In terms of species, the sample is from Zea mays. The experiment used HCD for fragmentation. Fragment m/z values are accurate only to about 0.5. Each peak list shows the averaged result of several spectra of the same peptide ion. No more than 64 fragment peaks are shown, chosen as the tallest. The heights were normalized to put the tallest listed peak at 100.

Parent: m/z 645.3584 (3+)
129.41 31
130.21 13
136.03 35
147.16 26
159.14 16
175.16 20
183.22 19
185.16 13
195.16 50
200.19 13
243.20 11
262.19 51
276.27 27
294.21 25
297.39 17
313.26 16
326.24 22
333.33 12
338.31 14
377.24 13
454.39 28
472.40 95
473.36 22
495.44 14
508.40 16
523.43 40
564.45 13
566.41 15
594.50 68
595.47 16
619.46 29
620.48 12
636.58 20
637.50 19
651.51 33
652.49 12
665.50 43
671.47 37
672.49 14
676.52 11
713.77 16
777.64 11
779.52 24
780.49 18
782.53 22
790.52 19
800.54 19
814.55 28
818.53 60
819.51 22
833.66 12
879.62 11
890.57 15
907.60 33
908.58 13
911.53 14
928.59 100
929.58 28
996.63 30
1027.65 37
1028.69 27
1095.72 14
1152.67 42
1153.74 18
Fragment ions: 175.16 [y1 +R]; 338.31 [y2 +Y]; 564.45 [y4 +LI]; 651.51 [y5 +S]; 326.24 [y5++]; 814.55 [y6 +Y]; 928.59 [y7 +N]; 1027.65 [y8 +V]; 313.26 [b3 +RGV]; 523.43 [b5 +PL]; 262.19 [b5++]; 594.50 [b6 +A]; 665.50 [b7 +A]; 333.33 [b7++]; 779.52 [b8 +N]; 907.60 [b9 +Q]; 454.39 [b9++]; 911.53 [y7-NH3]; 136.03 [imm Y]; 595.47 [b6 M+1]; 652.49 [y5 M+1]; 908.58 [b9 M+1]; 929.58 [y7 M+1]; 1028.69 [y8 M+1]
Peptide: RGVPLAANQVNYSLIYR, secure
Formula: C87H140N26O24 | Calculated mass: 1933.0534 Da